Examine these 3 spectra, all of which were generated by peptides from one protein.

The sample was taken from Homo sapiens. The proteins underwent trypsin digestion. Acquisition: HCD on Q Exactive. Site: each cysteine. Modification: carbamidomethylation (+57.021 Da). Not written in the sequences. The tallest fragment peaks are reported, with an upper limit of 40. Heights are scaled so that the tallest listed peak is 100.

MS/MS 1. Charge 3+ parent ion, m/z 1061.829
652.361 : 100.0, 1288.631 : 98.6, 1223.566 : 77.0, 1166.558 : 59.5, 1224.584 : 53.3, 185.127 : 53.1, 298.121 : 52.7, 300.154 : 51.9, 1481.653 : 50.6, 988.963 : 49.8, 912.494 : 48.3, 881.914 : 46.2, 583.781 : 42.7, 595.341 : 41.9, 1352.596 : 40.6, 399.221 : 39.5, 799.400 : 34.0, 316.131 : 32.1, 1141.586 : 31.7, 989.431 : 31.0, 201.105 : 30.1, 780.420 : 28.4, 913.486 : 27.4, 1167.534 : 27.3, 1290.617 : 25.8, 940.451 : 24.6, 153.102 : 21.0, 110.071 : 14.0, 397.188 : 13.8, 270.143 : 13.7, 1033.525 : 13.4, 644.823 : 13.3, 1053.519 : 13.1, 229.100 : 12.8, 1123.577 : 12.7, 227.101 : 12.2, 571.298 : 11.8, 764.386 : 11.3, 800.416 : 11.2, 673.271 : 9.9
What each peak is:
mz,ion
652.361,y_6+
1288.631,b_12+
1223.566,y_11+
1166.558,y_10+
185.127,y_1+
300.154,y_2+
1481.653,y_13+
912.494,b_8+
583.781,y_10++
595.341,y_5+
1352.596,y_12+
399.221,y_3+
799.400,b_7+
316.131,int(AM[+15.9949]P)
1141.586,b_11+
201.105,int(PM-CO)
780.420,y_7+
940.451,y_8+
110.071,Imm-H
270.143,b_3-H2O+
644.823,b_12++
1053.519,b_10-NH3+
229.100,int(PM)
1123.577,b_11-H2O+
227.101,int(PE)
571.298,b_11++
Best match: TSVVFHQLGTAM[+15.9949]PMSVEEGPECQGPVVDR[+10.0083]
Assignment confidence: 0.99

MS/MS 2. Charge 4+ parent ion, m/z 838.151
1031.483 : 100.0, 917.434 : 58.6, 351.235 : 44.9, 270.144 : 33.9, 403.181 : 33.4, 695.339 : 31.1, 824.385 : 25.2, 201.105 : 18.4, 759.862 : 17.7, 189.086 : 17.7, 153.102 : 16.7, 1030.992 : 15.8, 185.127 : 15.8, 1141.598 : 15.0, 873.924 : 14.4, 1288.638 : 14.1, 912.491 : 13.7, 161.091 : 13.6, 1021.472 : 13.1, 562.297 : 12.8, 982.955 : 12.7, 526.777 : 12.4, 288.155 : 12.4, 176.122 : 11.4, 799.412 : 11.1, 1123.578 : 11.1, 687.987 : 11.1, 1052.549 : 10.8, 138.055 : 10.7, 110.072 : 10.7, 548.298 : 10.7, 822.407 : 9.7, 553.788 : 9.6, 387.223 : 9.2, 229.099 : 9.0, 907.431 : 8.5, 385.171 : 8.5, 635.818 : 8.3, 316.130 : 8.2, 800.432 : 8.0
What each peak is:
mz,ion
1031.483,y_18++
917.434,y_16++
351.235,y_2+
270.144,b_3-H2O+
695.339,y_12++
824.385,y_14++
201.105,int(PM-CO)
759.862,y_13++
189.086,b_2+
185.127,y_1+
1141.598,b_11+
873.924,y_15++
1288.638,b_12+
912.491,b_8+
161.091,a_2+
562.297,b_11-H2O++
982.955,y_17++
526.777,b_10-H2O++
288.155,b_3+
176.122,y_2++
799.412,b_7+
1123.578,b_11-H2O+
687.987,y_18+++
1052.549,b_10-H2O+
110.072,Imm-H
553.788,y_9++
387.223,b_4+
229.099,int(PM)
907.431,b_17-H2O++
635.818,b_12-H2O++
316.130,int(AM[+15.9949]P)
Best match: TSVVFHQLGTAM[+15.9949]PMSVEEGPECQGPVVDR[+10.0083]R[+10.0083]
Assignment confidence: 0.99

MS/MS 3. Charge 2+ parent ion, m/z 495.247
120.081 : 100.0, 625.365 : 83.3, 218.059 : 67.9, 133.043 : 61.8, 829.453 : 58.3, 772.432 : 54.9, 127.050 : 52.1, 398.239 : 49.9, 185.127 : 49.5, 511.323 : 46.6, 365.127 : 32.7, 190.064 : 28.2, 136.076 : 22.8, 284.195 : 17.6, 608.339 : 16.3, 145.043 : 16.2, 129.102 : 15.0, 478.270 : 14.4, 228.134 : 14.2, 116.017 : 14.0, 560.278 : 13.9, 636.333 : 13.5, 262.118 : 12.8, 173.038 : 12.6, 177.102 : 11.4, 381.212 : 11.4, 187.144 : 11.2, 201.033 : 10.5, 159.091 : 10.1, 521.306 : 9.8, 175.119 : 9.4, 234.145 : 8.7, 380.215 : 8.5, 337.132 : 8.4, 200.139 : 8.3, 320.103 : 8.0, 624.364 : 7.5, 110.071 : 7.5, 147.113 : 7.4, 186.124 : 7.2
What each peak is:
mz,ion
120.081,Imm-F
625.365,y_5+
218.059,b_2+
133.043,a_1+
829.453,y_7+
772.432,y_6+
398.239,y_3+
185.127,y_1+
511.323,y_4+
365.127,b_3+
190.064,a_2+
284.195,y_2+
608.339,y_5-NH3+
228.134,int(NI)
262.118,int(FN)
381.212,y_3-NH3+
337.132,a_3+
200.139,int(NI-CO)
Best match: CGFNINVR[+10.0083]
Assignment confidence: 0.99

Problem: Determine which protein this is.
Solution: DNA-directed RNA polymerase I subunit RPA12 (POLR1H, Q9P1U0).

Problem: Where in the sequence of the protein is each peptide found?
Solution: CGFNINVR (41-48), TSVVFHQLGTAMPMSVEEGPECQGPVVDR (57-85), TSVVFHQLGTAMPMSVEEGPECQGPVVDRR (57-86).

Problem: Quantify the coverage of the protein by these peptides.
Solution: Out of 126 residues, 38; that is 30%.